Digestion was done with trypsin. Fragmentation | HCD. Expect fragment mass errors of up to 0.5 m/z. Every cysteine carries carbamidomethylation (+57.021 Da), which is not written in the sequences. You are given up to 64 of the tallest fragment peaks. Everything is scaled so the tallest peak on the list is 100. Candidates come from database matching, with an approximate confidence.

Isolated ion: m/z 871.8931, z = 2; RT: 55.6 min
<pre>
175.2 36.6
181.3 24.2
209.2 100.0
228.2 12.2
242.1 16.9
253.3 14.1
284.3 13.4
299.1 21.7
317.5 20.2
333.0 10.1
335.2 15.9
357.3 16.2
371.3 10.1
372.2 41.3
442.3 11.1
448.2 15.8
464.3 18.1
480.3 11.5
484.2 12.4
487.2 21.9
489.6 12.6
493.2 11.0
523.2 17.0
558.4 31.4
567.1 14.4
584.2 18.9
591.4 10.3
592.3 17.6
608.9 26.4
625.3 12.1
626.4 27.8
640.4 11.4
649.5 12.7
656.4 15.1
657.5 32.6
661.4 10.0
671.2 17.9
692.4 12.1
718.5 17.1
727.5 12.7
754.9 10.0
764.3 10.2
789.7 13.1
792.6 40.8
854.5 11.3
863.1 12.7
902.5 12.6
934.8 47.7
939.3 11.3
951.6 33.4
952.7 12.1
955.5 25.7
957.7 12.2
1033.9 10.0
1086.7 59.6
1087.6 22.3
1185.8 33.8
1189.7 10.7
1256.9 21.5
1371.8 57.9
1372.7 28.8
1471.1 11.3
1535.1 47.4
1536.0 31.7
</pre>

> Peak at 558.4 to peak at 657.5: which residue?
The interval measures 99.1 and matches valine (V), residue mass 99.1.

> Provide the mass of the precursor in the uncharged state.
1741.772 Da = 2 × (m/z − 1.00728).

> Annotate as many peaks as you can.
{"y1": 175.2, "y4": 464.3, "y6": 592.3, "y8": 792.6, "y9": 955.5, "y10": 1086.7, "y11": 1185.8, "y12": 1256.9, "y13": 1371.8, "y14": 1535.1, "b2": 209.2, "b3": 372.2, "b4": 487.2, "b5": 558.4, "b6": 657.5, "b8": 951.6, "b14^2": 727.5, "a2": 181.3, "b12^2 or b6-NH3": 640.4, "parent-H2O^2": 863.1, "b8 M+1": 952.7, "y10 M+1": 1087.6, "y13 M+1": 1372.7, "y14 M+1": 1536.0}

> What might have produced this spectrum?
AHYDAVMYTVGASSDR
Match confidence: very high, 99%

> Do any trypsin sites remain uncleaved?
It has none.

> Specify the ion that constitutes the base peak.
The annotation at m/z 209.2 is b2, which stands for the first 2 residues (AH), charge 1+.

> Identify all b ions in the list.
b2, b3, b4, b5, b6, b8 and b14.